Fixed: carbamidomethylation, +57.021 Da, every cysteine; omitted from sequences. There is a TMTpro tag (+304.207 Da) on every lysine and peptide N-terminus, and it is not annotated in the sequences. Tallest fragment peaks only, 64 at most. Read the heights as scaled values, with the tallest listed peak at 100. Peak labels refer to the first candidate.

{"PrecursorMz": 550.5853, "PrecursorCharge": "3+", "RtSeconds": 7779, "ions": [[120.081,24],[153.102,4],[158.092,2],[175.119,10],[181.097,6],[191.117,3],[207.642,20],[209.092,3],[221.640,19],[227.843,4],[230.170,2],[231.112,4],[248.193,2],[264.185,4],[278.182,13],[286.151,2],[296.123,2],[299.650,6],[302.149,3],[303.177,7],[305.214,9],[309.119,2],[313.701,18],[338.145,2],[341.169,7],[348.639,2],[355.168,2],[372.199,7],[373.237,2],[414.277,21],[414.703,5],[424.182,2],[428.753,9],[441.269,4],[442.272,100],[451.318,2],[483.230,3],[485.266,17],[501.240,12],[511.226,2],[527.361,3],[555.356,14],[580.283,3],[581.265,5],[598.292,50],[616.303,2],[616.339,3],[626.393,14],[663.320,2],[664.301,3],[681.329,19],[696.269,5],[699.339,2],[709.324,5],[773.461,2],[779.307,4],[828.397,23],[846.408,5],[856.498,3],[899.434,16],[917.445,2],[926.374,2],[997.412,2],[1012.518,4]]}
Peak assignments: 175.119 = y1 +R, 303.177 = y2 +Q, 696.269 = y5 +PES(ph), 348.639 = y5++, 442.272 = b1 +H, 221.640 = b1++, 555.356 = b2 +I, 278.182 = b2++, 626.393 = b3 +A, 313.701 = b3++, 773.461 = b4 +F, 158.092 = y1-NH3, 286.151 = y2-NH3, 372.199 = y3-H3PO4, 501.240 = y4-H3PO4, 598.292 = y5-H3PO4, 299.650 = y5-H3PO4++, 779.307 = y6-H3PO4, 926.374 = y7-H3PO4, 997.412 = y8-H3PO4, 856.498 = b5-H3PO4, 428.753 = b5-H3PO4++, 414.277 = a1, 527.361 = a2, 120.081 = imm F, 305.214 = whole tag
Sequence: HIAFT(ph)PES(ph)QR - near certain
Mods: phosphorylation on T5 and phosphorylation on S8; Precursor mass error: +0.3 ppm; Explained intensity: 64%; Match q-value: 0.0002; Organism: Homo sapiens; Observed mass: 1648.734 Da

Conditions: The biological source of the sample is Homo sapiens. Cell pellets lysed in guanidine HCl, reduced, alkylated, LysC/trypsin digested, TMTpro 18-plex labelled and pooled; TiO2 phosphopeptide enrichment with flow-through kept; high-pH reversed-phase fractionation; Orbitrap LC-MS/MS with HCD MS2. Recorded for this sample: method: TMTpro 18-plex, Orbitrap HCD MS2. Cleavage enzyme: trypsin. Frag. method: HCD.